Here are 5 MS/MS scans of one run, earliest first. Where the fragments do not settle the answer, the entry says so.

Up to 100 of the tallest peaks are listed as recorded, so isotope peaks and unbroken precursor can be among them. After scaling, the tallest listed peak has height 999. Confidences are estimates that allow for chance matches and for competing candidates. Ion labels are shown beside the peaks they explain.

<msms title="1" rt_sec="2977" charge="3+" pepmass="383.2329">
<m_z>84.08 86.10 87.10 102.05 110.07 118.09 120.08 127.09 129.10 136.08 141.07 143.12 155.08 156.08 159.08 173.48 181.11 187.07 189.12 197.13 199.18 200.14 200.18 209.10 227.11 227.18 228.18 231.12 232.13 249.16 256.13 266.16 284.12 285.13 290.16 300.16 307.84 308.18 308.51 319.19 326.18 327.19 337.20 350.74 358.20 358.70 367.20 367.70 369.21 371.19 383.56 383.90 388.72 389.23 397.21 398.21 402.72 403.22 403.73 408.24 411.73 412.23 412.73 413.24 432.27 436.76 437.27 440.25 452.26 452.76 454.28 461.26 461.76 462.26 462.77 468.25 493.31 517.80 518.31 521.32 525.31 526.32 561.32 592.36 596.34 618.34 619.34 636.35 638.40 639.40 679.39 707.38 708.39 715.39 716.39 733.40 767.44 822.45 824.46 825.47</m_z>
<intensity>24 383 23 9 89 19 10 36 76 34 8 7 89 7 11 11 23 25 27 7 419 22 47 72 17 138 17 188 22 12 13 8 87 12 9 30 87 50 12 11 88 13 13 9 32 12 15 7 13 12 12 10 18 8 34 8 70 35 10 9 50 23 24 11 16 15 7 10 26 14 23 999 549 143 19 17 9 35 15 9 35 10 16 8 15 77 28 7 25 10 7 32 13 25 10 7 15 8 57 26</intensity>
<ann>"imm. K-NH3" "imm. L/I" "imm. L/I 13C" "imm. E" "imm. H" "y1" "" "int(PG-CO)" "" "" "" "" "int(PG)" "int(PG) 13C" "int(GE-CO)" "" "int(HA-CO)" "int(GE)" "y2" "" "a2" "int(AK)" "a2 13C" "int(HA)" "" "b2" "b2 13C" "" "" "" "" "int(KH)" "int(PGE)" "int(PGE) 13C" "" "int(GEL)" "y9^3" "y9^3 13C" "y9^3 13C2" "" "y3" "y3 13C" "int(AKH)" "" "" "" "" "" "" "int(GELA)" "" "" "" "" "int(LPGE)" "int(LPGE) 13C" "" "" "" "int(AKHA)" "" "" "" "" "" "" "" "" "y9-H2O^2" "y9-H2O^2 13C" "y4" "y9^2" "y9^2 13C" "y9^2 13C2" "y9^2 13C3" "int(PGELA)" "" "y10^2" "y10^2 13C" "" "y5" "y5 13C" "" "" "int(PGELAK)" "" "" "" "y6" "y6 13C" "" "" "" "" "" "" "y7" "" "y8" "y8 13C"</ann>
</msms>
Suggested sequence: LLPGELAKHAV
Reliability: firm, 99%
Other contenders: -

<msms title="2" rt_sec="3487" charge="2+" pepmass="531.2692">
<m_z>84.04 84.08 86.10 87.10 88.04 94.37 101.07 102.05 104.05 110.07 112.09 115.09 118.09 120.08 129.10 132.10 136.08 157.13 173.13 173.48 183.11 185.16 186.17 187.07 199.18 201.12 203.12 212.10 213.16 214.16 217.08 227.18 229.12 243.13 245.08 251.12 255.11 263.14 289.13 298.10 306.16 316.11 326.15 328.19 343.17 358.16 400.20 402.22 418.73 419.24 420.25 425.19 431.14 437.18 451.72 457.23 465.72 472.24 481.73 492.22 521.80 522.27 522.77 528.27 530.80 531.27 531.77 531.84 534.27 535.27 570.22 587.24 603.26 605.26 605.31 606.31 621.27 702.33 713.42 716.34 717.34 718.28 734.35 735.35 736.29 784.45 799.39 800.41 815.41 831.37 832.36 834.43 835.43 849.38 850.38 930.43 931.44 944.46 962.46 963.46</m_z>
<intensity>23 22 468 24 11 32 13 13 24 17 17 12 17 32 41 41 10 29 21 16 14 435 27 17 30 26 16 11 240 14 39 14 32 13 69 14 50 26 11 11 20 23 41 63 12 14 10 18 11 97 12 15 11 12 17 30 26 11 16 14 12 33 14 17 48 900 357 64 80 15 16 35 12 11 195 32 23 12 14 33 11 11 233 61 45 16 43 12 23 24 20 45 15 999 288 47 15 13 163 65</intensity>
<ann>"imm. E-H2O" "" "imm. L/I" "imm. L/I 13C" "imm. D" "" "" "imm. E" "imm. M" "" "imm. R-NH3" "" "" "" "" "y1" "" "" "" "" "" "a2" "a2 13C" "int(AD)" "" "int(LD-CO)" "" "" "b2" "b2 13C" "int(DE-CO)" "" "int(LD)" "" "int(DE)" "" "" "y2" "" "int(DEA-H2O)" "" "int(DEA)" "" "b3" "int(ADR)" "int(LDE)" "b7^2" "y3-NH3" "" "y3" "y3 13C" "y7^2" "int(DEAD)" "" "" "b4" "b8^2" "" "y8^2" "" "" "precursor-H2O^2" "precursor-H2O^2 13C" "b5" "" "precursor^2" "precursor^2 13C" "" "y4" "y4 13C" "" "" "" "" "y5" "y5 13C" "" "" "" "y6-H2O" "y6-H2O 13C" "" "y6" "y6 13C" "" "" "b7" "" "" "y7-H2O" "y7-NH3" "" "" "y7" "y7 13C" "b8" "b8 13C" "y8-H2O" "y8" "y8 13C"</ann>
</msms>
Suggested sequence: VLDEADRML
Reliability: fair, 80%
Other contenders: VLDEADRMI (speculative, 20%)
Mass alone cannot separate the I and L versions.

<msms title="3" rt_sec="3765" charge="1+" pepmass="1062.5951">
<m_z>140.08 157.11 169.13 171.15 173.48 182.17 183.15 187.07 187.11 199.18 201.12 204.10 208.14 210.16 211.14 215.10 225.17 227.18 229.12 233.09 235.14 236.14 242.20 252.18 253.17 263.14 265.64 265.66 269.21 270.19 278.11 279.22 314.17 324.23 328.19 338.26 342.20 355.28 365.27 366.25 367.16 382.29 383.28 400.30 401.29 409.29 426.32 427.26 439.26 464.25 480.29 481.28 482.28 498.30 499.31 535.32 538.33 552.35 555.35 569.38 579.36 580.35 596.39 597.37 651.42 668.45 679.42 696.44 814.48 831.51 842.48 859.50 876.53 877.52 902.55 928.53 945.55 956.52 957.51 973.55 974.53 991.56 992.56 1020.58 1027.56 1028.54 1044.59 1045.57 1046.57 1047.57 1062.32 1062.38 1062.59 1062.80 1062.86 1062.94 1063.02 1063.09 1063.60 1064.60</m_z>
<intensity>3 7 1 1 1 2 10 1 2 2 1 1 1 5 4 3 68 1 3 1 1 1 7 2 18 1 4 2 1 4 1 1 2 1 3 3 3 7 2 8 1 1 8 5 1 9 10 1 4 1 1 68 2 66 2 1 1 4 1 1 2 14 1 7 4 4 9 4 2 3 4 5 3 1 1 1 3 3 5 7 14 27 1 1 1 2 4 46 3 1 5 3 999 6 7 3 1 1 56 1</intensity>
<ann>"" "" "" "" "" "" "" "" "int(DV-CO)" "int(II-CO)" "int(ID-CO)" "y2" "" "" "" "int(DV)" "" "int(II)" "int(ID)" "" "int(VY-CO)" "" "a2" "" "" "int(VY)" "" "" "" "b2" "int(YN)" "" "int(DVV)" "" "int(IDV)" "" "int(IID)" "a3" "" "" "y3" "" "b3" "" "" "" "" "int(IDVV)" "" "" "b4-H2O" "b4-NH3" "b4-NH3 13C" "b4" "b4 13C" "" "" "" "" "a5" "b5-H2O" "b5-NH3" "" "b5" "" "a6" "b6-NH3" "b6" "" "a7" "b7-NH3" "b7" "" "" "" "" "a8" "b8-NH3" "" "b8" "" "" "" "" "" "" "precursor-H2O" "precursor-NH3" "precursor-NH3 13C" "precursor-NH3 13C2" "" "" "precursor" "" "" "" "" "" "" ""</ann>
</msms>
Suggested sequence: RIIDVVYNA
Reliability: firm, 99%
Other contenders: -

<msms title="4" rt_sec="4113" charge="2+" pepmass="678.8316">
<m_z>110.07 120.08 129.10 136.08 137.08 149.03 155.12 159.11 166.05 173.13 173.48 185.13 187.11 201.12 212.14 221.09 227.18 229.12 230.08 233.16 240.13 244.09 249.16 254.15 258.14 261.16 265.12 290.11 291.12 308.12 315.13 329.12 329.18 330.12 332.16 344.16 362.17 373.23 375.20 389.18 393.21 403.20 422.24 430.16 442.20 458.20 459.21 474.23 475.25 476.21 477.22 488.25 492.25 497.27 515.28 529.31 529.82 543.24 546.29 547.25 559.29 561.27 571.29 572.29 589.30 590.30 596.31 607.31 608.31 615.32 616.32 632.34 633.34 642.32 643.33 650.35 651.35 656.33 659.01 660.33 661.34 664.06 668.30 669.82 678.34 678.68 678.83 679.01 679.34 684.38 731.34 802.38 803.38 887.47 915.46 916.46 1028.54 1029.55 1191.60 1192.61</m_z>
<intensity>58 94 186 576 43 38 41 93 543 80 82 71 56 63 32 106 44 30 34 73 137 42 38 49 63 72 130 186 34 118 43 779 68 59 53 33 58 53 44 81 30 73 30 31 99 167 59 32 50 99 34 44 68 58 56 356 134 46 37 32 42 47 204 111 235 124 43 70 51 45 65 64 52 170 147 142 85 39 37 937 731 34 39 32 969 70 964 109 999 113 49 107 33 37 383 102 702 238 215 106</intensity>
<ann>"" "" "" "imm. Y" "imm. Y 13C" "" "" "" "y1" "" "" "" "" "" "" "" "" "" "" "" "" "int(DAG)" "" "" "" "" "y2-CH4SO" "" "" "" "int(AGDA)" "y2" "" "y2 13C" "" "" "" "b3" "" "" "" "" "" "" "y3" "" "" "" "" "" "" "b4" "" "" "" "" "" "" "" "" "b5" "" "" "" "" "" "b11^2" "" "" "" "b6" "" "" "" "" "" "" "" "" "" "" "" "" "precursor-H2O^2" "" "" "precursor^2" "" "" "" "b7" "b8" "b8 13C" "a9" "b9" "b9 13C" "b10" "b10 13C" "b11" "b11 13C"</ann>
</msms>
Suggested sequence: KMIDAGDALIYM(ox)
Reliability: firm, 99%
Other contenders: -

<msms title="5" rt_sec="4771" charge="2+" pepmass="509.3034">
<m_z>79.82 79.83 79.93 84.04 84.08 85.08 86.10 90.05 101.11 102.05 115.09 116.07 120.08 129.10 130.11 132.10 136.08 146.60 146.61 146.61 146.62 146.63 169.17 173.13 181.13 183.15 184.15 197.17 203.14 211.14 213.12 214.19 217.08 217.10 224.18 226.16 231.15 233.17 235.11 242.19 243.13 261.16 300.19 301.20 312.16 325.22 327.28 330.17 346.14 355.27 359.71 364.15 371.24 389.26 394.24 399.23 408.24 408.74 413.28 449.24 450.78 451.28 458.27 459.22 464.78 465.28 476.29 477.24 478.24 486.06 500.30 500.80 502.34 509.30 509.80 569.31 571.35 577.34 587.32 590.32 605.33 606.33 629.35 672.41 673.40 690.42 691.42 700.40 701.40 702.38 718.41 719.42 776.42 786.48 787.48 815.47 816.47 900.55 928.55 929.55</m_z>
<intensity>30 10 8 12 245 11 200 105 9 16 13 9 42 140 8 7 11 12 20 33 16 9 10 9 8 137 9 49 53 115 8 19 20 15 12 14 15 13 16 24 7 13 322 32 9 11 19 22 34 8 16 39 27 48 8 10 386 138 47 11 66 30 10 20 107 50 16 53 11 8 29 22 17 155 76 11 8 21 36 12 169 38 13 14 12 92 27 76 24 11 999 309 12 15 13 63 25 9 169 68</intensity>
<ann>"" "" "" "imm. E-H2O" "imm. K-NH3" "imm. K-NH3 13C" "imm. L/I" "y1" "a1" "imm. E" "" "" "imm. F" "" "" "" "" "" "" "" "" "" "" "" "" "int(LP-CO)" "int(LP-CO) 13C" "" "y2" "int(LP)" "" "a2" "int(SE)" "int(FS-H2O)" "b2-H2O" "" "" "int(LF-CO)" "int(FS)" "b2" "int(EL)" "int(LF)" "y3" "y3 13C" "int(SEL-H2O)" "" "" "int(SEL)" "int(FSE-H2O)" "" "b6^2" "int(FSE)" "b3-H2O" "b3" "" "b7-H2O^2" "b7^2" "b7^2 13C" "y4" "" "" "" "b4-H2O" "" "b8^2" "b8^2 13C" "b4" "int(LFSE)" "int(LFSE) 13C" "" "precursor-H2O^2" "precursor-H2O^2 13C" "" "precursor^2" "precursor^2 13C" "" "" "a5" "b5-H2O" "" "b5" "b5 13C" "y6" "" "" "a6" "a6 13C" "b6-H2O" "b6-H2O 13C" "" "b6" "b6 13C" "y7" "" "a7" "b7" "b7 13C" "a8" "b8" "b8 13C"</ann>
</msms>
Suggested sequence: KLFSELPLA
Reliability: firm, 99%
Other contenders: -

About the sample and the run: The biological source of the sample is Homo sapiens. The sample: run type: fraction series; strain: SK-N-MC expressing HLA-A*02:01; material: cells; health: Ewing sarcoma; treatment: interferon gamma; dose: 100 IU/mL; time: 24 h; extract: HLA class I peptides (bb7.2 immunoprecipitation); fraction: 9. No protease step here; the peptides were measured undigested. Fragmentation by HCD; spectra measured on Orbitrap Fusion.